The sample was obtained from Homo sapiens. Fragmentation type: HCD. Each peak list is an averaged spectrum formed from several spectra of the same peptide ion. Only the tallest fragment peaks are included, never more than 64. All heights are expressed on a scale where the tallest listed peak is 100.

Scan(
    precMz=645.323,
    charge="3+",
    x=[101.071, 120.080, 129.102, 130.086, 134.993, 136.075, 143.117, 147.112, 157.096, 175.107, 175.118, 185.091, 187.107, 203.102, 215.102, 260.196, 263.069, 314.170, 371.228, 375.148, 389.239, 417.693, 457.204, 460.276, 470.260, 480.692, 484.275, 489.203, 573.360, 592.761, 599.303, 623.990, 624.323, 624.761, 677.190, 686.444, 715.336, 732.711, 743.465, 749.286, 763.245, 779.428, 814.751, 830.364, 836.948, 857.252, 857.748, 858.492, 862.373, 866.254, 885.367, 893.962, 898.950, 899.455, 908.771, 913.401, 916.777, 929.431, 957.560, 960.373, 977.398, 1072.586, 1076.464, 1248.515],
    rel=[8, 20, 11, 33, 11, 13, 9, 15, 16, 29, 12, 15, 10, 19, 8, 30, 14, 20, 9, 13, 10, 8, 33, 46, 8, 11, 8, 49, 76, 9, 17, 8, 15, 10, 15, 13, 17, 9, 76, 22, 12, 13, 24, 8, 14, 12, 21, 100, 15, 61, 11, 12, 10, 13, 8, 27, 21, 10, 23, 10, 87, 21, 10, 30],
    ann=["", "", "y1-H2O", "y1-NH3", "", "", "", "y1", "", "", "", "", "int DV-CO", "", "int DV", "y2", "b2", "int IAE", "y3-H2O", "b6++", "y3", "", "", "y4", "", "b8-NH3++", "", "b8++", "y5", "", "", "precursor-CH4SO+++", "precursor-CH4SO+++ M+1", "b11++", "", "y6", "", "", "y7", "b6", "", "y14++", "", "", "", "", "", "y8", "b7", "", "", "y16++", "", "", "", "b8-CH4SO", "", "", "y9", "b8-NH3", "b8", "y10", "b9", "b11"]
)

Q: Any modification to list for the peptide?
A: Yes, it is modified: oxidation on M1.

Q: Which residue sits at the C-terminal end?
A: Residue: lysine (K).

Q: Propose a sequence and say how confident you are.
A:
#1 M[Oxidation]DNSRELDVDGIIAEIK: confident, 99%

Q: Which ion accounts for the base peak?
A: The peak at m/z 858.492 comes from y8, that is, the last 8 residues (DGIIAEIK), charge 1+.

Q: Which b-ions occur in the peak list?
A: b2, b6, b7, b8, b9 and b11.

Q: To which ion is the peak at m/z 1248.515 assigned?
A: m/z 1248.515 represents b11, namely the first 11 residues (MDNSRELDVDG), charge 1+.